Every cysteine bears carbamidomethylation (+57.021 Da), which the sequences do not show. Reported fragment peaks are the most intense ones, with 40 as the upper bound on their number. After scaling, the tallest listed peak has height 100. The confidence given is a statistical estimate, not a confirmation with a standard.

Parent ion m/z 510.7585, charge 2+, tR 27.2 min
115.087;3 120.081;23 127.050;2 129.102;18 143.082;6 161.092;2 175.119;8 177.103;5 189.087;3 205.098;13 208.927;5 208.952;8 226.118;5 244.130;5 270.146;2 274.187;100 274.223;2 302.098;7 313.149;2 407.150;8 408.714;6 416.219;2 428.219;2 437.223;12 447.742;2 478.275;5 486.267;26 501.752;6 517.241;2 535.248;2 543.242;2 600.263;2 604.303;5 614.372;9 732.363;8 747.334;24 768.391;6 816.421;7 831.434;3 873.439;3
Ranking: {"FGSDKPDVR": "very high"}
Mods: none
Theoretical neutral mass: 1019.5036 Da
Error: -1.1 ppm
Explained intensity: 72%
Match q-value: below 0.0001
Protein match: Aspartate--tRNA ligase (aspS, A0A3S6QUK1)
Residues: 284-292
Protein's organism: Liquorilactobacillus hordei
Precursor neutral mass: 1019.502 Da
Residues the ladder does not order: S3-D4, P6-D7
Fragment matches:
- 120.081: imm F
- 175.119: y1
- 177.103: a2
- 205.098: b2
- 244.130: int DK
- 274.187: y2
- 407.150: b4
- 408.714: y7^2+
- 428.219: y8-H2O^2+
- 437.223: y8^2+
- 486.267: y4
- 501.752: precursor-H2O^2+
- 517.241: b5-H2O
- 535.248: b5
- 614.372: y5
- 747.334: b7
- 816.421: y7
- 873.439: y8

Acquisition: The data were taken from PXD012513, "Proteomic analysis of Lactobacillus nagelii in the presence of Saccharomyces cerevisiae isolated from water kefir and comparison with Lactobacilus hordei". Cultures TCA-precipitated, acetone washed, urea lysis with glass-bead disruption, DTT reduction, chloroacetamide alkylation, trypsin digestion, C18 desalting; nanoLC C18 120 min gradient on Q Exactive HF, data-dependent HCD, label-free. Conditions of this sample: organism: Liquorilactobacillus hordei; strain: TMW 1.1822; material: whole culture cells; treatment: none (single culture); time: 10 hour; medium: water kefir medium. Protein digestion was performed with trypsin. Fragmentation: HCD; instrument: Q Exactive HF.